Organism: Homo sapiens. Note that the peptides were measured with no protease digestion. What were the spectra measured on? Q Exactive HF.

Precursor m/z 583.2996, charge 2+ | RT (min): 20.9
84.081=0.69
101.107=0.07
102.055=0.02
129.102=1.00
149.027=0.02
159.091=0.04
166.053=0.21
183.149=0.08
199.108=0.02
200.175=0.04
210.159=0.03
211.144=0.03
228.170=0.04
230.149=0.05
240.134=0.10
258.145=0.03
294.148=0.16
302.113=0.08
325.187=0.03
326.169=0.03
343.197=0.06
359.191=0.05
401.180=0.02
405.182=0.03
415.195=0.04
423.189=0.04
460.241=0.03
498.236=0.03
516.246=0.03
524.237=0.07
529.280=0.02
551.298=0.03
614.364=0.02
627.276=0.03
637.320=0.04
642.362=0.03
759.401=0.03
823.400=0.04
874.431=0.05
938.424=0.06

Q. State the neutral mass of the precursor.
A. 1164.585 Da, calculated as (m/z − 1.00728) × 2.

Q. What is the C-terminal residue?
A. Residue: methionine (M).

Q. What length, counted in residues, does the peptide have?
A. The peptide has 9 residues.

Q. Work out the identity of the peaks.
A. y1 +M(+15.99) 166.05, y2 +K 294.15, y3 +E 423.19, y4 +T 524.24, y5 +L 637.32, y6 +W 823.40, y7 +D 938.42, b2 +KV 228.17, b3 +D 343.20, b4 +W 529.28, b5 +L 642.36, y2-CH4SO 230.15, y3-CH4SO 359.19, y3-H2O 405.18, y4-CH4SO 460.24, y6-CH4SO 759.40, y7-CH4SO 874.43, b2-H2O 210.16, b2-NH3 211.14, b3-H2O 325.19, b3-NH3 326.17, a1 101.11, a2 200.18, a5 614.36, parent-CH4SO²⁺ 551.30, int VDW 401.18, int DWL 415.20, int DWLT 516.25, Imm-K-NH3 84.08, Imm-E 102.06, Imm-W 159.09

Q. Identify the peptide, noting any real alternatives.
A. KVDWLTEKM(+15.99)
Estimated probability: 99%